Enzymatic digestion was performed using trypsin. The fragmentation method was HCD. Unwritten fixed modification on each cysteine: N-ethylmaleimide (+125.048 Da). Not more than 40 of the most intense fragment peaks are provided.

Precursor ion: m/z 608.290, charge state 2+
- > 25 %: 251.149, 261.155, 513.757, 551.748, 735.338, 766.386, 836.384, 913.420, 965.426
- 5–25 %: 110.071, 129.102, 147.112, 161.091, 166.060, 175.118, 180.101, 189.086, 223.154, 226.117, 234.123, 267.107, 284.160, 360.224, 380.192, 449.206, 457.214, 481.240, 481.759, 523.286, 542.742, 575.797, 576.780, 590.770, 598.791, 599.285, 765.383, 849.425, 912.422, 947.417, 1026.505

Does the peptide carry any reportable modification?
No, none.

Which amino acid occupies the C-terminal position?
R, arginine.

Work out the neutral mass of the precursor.
1214.565 Da [(m/z − 1.00728) × 2].

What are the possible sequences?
{"LHETPNFSDR": "firm"}

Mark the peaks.
| m/z | ion |
|---|---|
| 175.118 | y1 |
| 735.338 | y6 |
| 836.384 | y7 |
| 965.426 | y8 |
| 551.748 | y9(2+) |
| 251.149 | b2 |
| 380.192 | b3 |
| 481.240 | b4 |
| 947.417 | y8-H2O |
| 542.742 | y9-H2O(2+) |
| 223.154 | a2 |
| 599.285 | precursor-H2O(2+) |
| 267.107 | int HE |
| 110.071 | imm. H |

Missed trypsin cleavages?
None.

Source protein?
Shikimate dehydrogenase substrate binding N-terminal domain-containing protein (AAT19DRAFT_13710, A0A2T0ACD5, Rhodotorula toruloides), residues 69 to 78 (not unique: other genes encoding it, 1).

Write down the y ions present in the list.
y1, y6, y7, y8 and y9.

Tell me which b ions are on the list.
b2, b3 and b4.